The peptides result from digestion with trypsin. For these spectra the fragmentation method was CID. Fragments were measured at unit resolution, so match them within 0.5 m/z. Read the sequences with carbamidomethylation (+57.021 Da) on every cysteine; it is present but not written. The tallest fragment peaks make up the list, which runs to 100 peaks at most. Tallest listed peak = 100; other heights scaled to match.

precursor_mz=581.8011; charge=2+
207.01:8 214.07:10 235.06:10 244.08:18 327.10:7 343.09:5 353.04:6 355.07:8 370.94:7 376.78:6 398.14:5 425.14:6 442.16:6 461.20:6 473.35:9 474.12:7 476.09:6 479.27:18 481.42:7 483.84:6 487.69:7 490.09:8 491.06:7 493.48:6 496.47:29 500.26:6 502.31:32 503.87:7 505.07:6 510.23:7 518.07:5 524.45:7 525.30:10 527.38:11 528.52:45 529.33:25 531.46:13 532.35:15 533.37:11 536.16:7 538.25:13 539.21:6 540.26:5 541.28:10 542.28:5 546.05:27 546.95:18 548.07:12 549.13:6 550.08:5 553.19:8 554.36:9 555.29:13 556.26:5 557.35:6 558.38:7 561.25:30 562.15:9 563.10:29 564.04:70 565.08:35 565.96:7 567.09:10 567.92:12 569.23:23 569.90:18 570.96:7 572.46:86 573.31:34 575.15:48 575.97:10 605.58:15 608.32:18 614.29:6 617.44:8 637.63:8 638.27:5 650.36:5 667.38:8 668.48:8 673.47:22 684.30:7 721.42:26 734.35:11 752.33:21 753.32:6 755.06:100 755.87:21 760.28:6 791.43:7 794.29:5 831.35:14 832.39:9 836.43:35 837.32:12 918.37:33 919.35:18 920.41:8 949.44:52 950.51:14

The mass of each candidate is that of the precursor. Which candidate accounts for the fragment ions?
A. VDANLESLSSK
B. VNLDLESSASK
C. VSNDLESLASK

B = VNLDLESSASK.

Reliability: 99%
Peak assignments:
  572.46 precursor-18(2+)
  949.44 y9
  836.43 y8
  721.42 y7
  608.32 y6
  479.27 y5
  532.35 y10(2+)
  950.51 y9 iso1
  538.25 b5-17
  555.29 b5
  837.32 y8 iso1
  214.07 b2
  667.38 b6-17
  684.30 b6
  327.10 b3
  425.14 b4-17
  461.20 y5-18
  442.16 b4
  539.21 b5-17 iso1
  556.26 b5 iso1